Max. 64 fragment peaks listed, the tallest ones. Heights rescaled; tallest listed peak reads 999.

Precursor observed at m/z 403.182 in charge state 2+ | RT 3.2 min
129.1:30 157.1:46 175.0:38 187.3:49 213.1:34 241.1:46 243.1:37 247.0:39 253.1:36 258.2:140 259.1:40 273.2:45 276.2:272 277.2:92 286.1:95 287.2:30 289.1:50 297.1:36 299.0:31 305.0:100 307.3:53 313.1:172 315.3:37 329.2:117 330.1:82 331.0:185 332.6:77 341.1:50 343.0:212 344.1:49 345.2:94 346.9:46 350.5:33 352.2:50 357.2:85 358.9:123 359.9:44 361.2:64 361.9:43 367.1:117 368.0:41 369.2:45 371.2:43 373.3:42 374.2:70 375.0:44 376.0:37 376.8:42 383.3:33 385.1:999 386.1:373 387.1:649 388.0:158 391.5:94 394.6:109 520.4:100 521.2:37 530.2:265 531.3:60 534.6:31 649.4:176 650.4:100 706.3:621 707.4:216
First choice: VGEEDEK [very high]
Chemical formula: C32H52N8O16; Calculated monoisotopic mass: 804.3501 Da; Matched intensity: 28%; Backbone bonds with an ion: 4 of 6
Fragment assignments: 276.2 [y2], 520.4 [y4], 649.4 [y5], 706.3 [y6], 157.1 [b2], 286.1 [b3], 530.2 [b5], 373.3 [y3-H2O], 374.2 [y3-NH3], 258.2 [a3 or y2-H2O], 531.3 [b5 isotope], 707.4 [y6 isotope]

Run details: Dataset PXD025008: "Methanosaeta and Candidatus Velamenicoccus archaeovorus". The sample: run type: fraction series; organism: Methanosaeta and Candidatus Velamenicoccus archaeovorus (enrichment culture); material: cells; medium: methanogenic medium with limonene as carbon source; extract: 10 000 S pellet (10kS cells); fraction: gel slice 04. The protease here was trypsin. Mass spectrometer LTQ Orbitrap Velos, fragmentation CID. MS2 resolution: low (0.5 m/z tolerance).